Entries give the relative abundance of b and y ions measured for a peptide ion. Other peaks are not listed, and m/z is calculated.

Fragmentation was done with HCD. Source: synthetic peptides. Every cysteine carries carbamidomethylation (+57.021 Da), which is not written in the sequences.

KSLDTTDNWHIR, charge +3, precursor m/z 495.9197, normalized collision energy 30
175.12 34 y1
213.13 22 y3^2
216.13 10 b2
288.20 48 y2
306.17 11 y4^2
363.20 14 y5^2
420.71 12 y6^2
425.26 100 y3
444.25 12 b4
471.23 11 y7^2
521.76 19 y8^2
579.27 24 y9^2
611.34 32 y4
635.81 12 y10^2
679.33 29 y11^2
725.38 33 y5
761.37 20 b7
840.41 32 y6
875.41 16 b8
941.46 26 y7
1042.51 18 y8
1157.53 25 y9

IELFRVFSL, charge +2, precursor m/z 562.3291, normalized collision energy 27
132.10 7 y1
219.13 17 y2
243.13 50 b2
330.20 1 b5^2
356.22 4 b3
366.20 2 y3
379.73 1 b6^2
441.27 2 y7^2
496.78 1 b8^2
621.37 7 y5
659.39 5 b5
758.46 10 b6
768.44 32 y6
881.52 100 y7
905.52 19 b7
992.56 13 b8
1010.57 36 y8

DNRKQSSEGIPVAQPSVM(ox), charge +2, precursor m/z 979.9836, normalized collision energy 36
166.05 24 y1
230.08 1 b2
265.12 28 y2
352.15 8 y3
386.18 3 b3
449.21 100 y4
501.73 1 b9^2
514.27 2 b4
558.28 3 b10^2
577.27 4 y5
606.80 4 b11^2
642.33 4 b5
648.30 1 y6
656.34 2 b12^2
691.85 2 b13^2
729.36 1 b6
747.37 1 y7
755.88 4 b14^2
816.40 1 b7
844.42 8 y8
847.93 1 b16^2
945.44 5 b8
1002.46 7 b9
1115.54 22 b10
1212.60 1 b11
1311.67 4 b12
1382.70 5 b13
1510.76 7 b14

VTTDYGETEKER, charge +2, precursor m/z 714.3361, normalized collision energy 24
175.12 9 y1
201.12 27 b2
304.16 5 y2
417.20 24 b4
432.26 7 y3
506.24 26 y8^2
561.30 4 y4
563.75 14 y9^2
580.26 7 b5
614.28 100 y10^2
662.35 17 y5
664.80 64 y11^2
766.33 4 b7
791.39 10 y6
848.41 56 y7
996.42 3 b9
1011.47 43 y8
1126.50 15 y9
1227.55 43 y10
1253.55 5 b11
1328.60 5 y11

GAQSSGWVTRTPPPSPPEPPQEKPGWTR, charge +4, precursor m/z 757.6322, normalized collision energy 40
129.07 22 b2
175.12 30 y1
257.12 11 b3
276.17 7 y2
519.27 6 y4
549.79 43 y9^2
598.31 100 y10^2
616.32 67 y5
663.33 4 b13^2
711.36 14 y12^2
711.86 6 b14^2
744.42 22 y6
759.89 48 y13^2
847.44 5 y22^3
873.46 19 y7
900.46 10 y16^2
1001.52 14 y8
1030.51 5 b10
1098.57 32 y9
1177.62 5 y21^2
1195.62 60 y10
1324.66 6 y11
1325.66 5 b13
1421.72 21 y12
1422.71 16 b14
1518.77 6 y13

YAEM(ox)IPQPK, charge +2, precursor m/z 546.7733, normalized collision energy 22
147.11 1 y1
235.11 45 b2
244.17 41 y2
364.15 15 b3
365.20 3 y6^2
372.22 5 y3
429.72 44 y7^2
465.24 18 y8^2
469.28 100 y4
511.19 21 b4
582.36 21 y5
624.27 40 b5
721.32 4 b6
729.40 27 y6
849.38 20 b7
858.44 62 y7
929.48 23 y8
946.43 1 b8

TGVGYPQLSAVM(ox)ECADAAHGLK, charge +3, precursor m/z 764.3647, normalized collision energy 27
147.11 2 y1
159.08 6 b2
258.14 6 b3
315.17 8 b4
317.22 4 y3
454.28 3 y4
471.73 1 y9^2
478.23 13 b5
525.31 1 y5
596.35 7 y6
609.77 4 y11^2
659.30 2 y12^2
694.82 1 y13^2
703.34 2 b7
711.38 4 y7
738.33 5 y14^2
782.42 5 y8
794.88 5 y15^2
816.43 3 b8
858.91 1 y16^2
907.43 100 y17^2
942.45 5 y9
974.49 1 b10
988.96 5 y18^2
1017.47 18 y19^2
1071.49 4 y10
1218.52 7 y11
1317.59 2 y12
1475.66 3 y14
1588.75 1 y15

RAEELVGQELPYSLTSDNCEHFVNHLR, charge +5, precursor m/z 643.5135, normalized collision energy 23
175.12 2 y1
243.62 1 b4^2
288.20 1 y2
300.16 5 b5^2
349.70 11 b6^2
357.19 1 b3
378.21 6 b7^2
425.26 1 y3
442.24 5 b8^2
442.54 1 y10^3
461.75 1 y7^2
480.89 1 y11^3
486.23 18 b4
506.76 29 b9^2
509.90 3 y12^3
526.28 1 y8^2
539.30 2 y4
543.58 9 y13^3
563.30 8 b10^2
581.27 5 y14^3
599.31 68 b5
606.29 2 y9^2
610.28 3 y15^3
611.82 3 b11^2
663.31 6 y10^2
664.64 3 y16^3
693.36 1 b12^2
696.99 100 y17^3
698.38 41 b6
720.83 8 y11^2
734.68 18 y18^3
736.87 1 b13^2
755.40 8 b7
764.34 26 y12^2
777.70 1 y19^3
785.44 2 y6
814.87 32 y13^2
820.39 2 y20^3
839.39 2 y21^3
871.41 9 y14^2
872.42 5 y22^3
883.46 5 b8
914.92 17 y15^2
922.50 1 y7
996.46 5 y16^2
1012.51 17 b9
1044.98 21 y17^2
1101.52 2 y18^2
1125.59 8 b10
1166.04 2 y19^2

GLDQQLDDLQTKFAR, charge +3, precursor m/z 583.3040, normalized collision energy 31
171.11 54 b2
175.12 18 y1
246.16 9 y2
286.14 18 b3
311.69 3 y5^2
375.72 4 y6^2
393.22 31 y3
414.20 6 b4
432.26 34 y7^2
489.77 35 y8^2
521.32 18 y4
542.26 5 b5
547.29 72 y9^2
603.83 100 y10^2
622.37 43 y5
667.86 47 y11^2
731.89 13 y12^2
750.43 42 y6
789.40 58 y13^2
863.51 20 y7
978.54 17 y8
1093.56 37 y9
1206.65 16 y10
1334.71 4 y11